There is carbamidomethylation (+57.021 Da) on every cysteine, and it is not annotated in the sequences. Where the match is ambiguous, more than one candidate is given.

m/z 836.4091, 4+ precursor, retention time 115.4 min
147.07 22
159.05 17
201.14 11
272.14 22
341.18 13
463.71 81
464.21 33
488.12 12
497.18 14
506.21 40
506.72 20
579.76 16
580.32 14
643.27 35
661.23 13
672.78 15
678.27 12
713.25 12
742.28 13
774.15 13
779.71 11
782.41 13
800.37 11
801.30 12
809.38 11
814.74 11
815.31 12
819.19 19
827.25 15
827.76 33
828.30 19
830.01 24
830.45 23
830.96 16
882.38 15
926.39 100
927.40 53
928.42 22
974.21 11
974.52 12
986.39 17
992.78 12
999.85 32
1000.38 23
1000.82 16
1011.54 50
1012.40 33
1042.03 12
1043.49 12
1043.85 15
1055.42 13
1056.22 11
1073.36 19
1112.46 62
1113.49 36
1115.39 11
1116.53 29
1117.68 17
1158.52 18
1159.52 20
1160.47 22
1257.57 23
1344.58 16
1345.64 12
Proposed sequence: TVKPGTVGAAEFVSPCETGDNIGEPSVLEEPR
Chance of being right: 0.90
Runners-up: none
Formula: C143H228N38O52S; Monoisotopic mass: 3341.6086 Da; Precursor error: -0.4 ppm; Intensity explained: 54%; Cleavages seen: 12 of 31; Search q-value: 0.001
Assigned peaks:
147.07 22 ?
159.05 17 ?
201.14 11 b2 or y3++
272.14 22 y2
341.18 13 ?
463.71 81 y8++
464.21 33 ?
488.12 12 ?
497.18 14 ?
506.21 40 b11++
506.72 20 ?
579.76 16 b12++
580.32 14 ?
643.27 35 y5
661.23 13 ?
672.78 15 b14++
678.27 12 ?
713.25 12 ?
742.28 13 y6
774.15 13 ?
779.71 11 ?
782.41 13 ?
800.37 11 ?
801.30 12 b16++
809.38 11 ?
814.74 11 ?
815.31 12 ?
819.19 19 ?
827.25 15 ?
827.76 33 ?
828.30 19 ?
830.01 24 ?
830.45 23 ?
830.96 16 ?
882.38 15 b10
926.39 100 y8
927.40 53 y8 isotope
928.42 22 ?
974.21 11 ?
974.52 12 ?
986.39 17 ?
992.78 12 ?
999.85 32 y18++
1000.38 23 ?
1000.82 16 ?
1011.54 50 b11
1012.40 33 b11 isotope
1042.03 12 ?
1043.49 12 ?
1043.85 15 y19++
1055.42 13 y9
1056.22 11 ?
1073.36 19 ?
1112.46 62 y10
1113.49 36 y10 isotope
1115.39 11 ?
1116.53 29 b22++
1117.68 17 ?
1158.52 18 b12
1159.52 20 ?
1160.47 22 ?
1257.57 23 b13 or b25++
1344.58 16 b14
1345.64 12 b14 isotope

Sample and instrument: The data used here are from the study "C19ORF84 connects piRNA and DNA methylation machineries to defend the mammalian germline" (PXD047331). The sample originates from Mus musculus. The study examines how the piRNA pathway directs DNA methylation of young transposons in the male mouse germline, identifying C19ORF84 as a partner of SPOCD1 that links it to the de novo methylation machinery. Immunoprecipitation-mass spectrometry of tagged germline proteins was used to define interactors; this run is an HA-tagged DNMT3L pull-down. Digestion enzyme: trypsin. Instrument: Orbitrap Fusion Lumos (fragmentation by HCD). Fragment tolerance: 0.5 m/z.